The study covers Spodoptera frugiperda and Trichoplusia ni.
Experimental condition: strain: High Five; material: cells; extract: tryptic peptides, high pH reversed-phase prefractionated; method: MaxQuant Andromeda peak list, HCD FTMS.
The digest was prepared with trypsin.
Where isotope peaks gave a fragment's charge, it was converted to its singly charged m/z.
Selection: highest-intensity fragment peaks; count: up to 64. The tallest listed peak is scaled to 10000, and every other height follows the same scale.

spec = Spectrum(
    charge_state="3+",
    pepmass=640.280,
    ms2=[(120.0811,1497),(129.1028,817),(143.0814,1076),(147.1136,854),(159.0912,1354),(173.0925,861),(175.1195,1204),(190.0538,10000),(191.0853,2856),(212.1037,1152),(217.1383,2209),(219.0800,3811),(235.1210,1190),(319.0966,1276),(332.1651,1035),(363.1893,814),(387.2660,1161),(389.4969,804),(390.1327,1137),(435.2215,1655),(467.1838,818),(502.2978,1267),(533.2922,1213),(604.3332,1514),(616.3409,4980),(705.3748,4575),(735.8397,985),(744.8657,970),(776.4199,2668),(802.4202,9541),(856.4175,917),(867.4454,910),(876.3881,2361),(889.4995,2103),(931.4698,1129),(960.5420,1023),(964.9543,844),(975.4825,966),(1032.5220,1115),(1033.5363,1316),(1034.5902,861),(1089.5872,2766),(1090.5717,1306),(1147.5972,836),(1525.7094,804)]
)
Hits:
  [+42.0106]-M[+15.9949]QNPNEDTEWNDVLR: confident, 99%
Calculated mass: 1917.8163 Da
Share of listed intensity explained: 39%
Bond coverage: 8 of 14
Precursor neutral mass: 1917.818 Da
Explained peaks:
m/z 190.05: b1
m/z 802.42: y6
m/z 616.34: y5
m/z 159.09: Imm-W
m/z 502.30: y4
m/z 175.12: y1
m/z 387.27: y3
m/z 931.47: y7
m/z 1032.52: y8
m/z 735.84: y12-17(2+)